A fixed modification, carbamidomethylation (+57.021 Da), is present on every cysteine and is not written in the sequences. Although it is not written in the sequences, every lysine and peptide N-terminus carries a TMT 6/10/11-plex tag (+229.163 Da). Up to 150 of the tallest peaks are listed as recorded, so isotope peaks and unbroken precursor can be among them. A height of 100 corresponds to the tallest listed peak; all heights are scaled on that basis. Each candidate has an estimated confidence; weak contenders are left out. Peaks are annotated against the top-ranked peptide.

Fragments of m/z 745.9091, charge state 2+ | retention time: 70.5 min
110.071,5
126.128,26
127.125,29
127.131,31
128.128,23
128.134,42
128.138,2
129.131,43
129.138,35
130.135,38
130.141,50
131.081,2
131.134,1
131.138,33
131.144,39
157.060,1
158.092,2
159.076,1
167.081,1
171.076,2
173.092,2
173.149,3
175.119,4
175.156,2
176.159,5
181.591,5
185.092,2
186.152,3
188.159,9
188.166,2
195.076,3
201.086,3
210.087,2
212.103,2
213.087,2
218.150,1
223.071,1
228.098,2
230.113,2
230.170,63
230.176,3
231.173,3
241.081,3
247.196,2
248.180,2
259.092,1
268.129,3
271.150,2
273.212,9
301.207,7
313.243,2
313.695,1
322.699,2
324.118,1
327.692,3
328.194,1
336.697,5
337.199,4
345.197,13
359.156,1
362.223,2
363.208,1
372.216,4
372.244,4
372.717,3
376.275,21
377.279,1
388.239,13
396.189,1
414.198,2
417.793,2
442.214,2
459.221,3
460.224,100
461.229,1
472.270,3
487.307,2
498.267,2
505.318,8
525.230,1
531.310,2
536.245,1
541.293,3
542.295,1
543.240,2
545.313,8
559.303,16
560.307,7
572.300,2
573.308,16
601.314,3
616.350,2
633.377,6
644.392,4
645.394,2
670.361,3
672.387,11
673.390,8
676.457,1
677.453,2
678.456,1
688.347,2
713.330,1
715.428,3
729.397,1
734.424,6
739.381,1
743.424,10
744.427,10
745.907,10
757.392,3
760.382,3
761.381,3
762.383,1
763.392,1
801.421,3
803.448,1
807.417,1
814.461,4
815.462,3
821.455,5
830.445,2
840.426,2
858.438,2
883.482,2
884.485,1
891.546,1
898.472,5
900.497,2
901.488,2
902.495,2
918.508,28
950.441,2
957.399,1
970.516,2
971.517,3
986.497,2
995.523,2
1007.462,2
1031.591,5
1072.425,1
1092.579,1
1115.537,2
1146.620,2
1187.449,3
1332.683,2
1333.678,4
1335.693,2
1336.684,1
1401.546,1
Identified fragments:
126.128  reporter ion
127.125  reporter ion
127.131  reporter ion
128.128  reporter ion
128.134  reporter ion
128.138  reporter ion
129.131  reporter ion
129.138  reporter ion
130.135  reporter ion
130.141  reporter ion
131.134  reporter ion
131.138  reporter ion
131.144  reporter ion
167.081  internal PS-H2O
185.092  internal PS
212.103  internal TQ-H2O
230.113  internal TQ
230.170  whole tag
231.173  whole tag+i
345.197  b1
359.156  internal TQE
376.275  y1
377.279  y1+i
414.198  internal PSTQ
442.214  b2-H2O
460.224  b2
461.229  b2+i
487.307  y2-H2O
505.318  y2
543.240  internal PSTQE
545.313  a3
573.308  b3
616.350  y3-NH3
633.377  y3
670.361  b4
729.397  a5
734.424  y4
739.381  b5-H2O
745.907  parent^2
757.392  b5
803.448  y5-H2O
821.455  y5
830.445  a6
840.426  b6-H2O
858.438  b6
900.497  y6-H2O
901.488  y6-NH3
918.508  y6
986.497  b7
1031.591  y7
1115.537  b8
1146.620  y8
Suggested sequence: DDIPSTQEK (0.99)
Chemical formula: C58[13C]8H109N13[15N]2O23
Monoisotopic mass: 1489.8030 Da
Mass error: +0.4 ppm
Share of listed intensity explained: 71%
Precursor neutral mass: 1489.804 Da
Order not fixed by the main ion series: none

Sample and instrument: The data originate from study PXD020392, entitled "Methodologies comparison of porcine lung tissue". Organism: Sus scrofa domesticus. Recorded for this sample: material: lung tissue; tmt mix: control and hydrogen sulfide inhalation lung samples; fraction: fraction 4. Enzyme used for proteolysis: trypsin. Instrument: Orbitrap Fusion Lumos; fragmentation: HCD.